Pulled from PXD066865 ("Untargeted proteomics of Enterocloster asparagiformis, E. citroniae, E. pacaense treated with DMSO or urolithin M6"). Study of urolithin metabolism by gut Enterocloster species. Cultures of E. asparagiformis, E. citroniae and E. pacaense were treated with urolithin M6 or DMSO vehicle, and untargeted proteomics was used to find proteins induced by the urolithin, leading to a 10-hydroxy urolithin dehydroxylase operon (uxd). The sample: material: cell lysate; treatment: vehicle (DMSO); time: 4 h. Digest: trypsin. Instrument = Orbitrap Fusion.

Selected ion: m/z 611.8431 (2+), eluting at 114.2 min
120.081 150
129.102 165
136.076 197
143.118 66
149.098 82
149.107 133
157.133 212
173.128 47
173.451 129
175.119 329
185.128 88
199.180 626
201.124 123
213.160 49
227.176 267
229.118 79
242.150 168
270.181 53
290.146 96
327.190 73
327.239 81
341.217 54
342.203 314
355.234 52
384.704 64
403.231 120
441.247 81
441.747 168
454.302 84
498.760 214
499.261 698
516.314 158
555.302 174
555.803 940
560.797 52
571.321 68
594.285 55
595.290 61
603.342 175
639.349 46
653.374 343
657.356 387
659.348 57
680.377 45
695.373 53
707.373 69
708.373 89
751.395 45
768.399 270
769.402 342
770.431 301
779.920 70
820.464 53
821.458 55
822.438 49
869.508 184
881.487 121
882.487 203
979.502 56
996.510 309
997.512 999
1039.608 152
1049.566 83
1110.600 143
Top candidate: ILDLDHLLDR [99%]
Formula: C54H91N15O17
Backbone bonds with an ion: 9 of 9
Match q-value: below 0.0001
Source protein: ABC transporter, ATP-binding protein (CLOSTASPAR_02609, C0D028)
Position in protein: 121-130
Neutral mass: 1221.672 Da
Residues whose order the peaks leave open: none
Interpreted peaks:
199.180,a2
653.374,y5
175.119,y1
342.203,b3
996.510,y8
768.399,y6
227.176,b2
498.760,y8(2+)
555.302,y9(2+)
516.314,y4
881.487,y7
403.231,y3
290.146,y2
441.247,y7(2+)
327.190,y5(2+)
707.373,b6
384.704,y6(2+)
820.464,b7